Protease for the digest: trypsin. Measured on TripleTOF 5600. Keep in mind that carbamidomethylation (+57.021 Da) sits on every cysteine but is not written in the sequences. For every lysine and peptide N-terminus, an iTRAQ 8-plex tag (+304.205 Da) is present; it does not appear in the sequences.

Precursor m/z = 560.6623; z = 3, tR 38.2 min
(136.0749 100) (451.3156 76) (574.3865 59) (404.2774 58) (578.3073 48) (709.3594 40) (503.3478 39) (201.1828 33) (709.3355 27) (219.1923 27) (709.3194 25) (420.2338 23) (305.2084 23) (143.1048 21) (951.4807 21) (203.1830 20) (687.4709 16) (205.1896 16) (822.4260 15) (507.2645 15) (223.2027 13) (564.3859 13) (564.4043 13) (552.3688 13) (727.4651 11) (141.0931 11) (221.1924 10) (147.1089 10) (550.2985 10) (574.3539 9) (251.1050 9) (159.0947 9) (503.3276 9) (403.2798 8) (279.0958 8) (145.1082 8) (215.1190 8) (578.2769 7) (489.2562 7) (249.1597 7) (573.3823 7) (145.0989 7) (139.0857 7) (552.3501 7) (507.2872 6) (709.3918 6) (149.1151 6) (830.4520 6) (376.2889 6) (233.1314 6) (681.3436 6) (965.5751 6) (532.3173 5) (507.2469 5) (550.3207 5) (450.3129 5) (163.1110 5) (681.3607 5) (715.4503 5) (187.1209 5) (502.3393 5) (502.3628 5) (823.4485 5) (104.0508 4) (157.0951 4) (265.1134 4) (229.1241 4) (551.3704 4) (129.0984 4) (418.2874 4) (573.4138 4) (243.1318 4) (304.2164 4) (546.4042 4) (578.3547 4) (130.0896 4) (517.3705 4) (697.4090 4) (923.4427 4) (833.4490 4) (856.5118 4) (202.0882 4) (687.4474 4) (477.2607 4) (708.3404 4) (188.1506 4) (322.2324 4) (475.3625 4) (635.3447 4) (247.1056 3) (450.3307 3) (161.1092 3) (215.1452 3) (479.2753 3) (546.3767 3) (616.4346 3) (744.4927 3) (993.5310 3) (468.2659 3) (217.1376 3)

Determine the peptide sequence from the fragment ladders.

The precursor is at m/z 560.6623, its charge is 3+, and its neutral mass is 1678.965 Da.

y series, reading in from the C-terminus, initial value water plus a proton (19.018):
y1 451.3156: +432.2978 = K(+304.21)
y2 552.3688: +101.0532 = T
y4 830.4520: +278.0832 = a gap that could be D + Y, or M + M(+15.99)
y5 993.5310: +163.0790 = Y
The gap from the last y ion to the whole peptide (MH+) is 686.44, which corresponds to an open gap

b ladder (N-terminus first), start = proton (1.007):
b1 404.2774: +403.2701 = V with the terminal +304.21
b2 503.3478: +99.0704 = V
b3 574.3865: +71.0387 = A
b4 687.4709: +113.0844 = L/I
b6 965.5751: +278.1042 = a gap that could be D + Y, or F + M
Difference between MH+ less water and the last b ion: 696.39 = an open gap

Between the cleavages of b 965.5751 and y 830.4520, by the precursor mass: 115.05 = D
Between the cleavages of b 965.5751 and y 552.3688, by the precursor mass: 163.04 = Y

For the matched peptide, VVAIYDYTK, the calculated mass is 1678.976 Da. The mass differences alone cannot distinguish L from I.

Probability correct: 99%
Identified fragments: y1 at 451.3156; y2 at 552.3688; y4 at 830.4520; y5 at 993.5310; b1 at 404.2774; b2 at 503.3478; b3 at 574.3865; b4 at 687.4709; b6 at 965.5751; y3-H2O at 697.4090; a1 at 376.2889; a2 at 475.3625; Imm-Y at 136.0749